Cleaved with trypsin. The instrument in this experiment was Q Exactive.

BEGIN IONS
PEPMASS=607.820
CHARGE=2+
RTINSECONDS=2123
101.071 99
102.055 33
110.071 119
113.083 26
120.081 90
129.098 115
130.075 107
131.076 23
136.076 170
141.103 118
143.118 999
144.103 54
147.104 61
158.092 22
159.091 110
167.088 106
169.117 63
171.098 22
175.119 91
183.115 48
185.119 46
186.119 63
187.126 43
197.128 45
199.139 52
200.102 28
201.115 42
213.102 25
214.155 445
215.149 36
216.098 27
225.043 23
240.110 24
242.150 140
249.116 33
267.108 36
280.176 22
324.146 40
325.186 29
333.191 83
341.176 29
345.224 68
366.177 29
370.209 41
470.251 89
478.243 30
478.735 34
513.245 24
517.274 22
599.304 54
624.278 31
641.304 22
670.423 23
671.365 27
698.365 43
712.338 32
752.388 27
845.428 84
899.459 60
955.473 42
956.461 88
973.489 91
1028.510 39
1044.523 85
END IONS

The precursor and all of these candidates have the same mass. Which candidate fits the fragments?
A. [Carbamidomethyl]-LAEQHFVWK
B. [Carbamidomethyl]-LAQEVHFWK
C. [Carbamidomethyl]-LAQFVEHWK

Result: C, [Carbamidomethyl]-LAQFVEHWK.

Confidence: 0.85
What each peak is:
imm Q 101.071
imm E 102.055
imm H 110.071
imm F 120.081
a1 143.118
imm W 159.091
int. AQ 200.102
a2 214.155
b2 242.150
int. EH 267.108
int. HW 324.146
y2 333.191
y5-NH3²⁺ 341.176
int. VEH 366.177
b3 370.209
y3 470.251
y7-H2O²⁺ 478.243
y7-NH3²⁺ 478.735
int. FVEH 513.245
b4 517.274
y5 698.365
y6 845.428
y7-H2O 955.473
y7-NH3 956.461
y7 973.489
y8 1044.523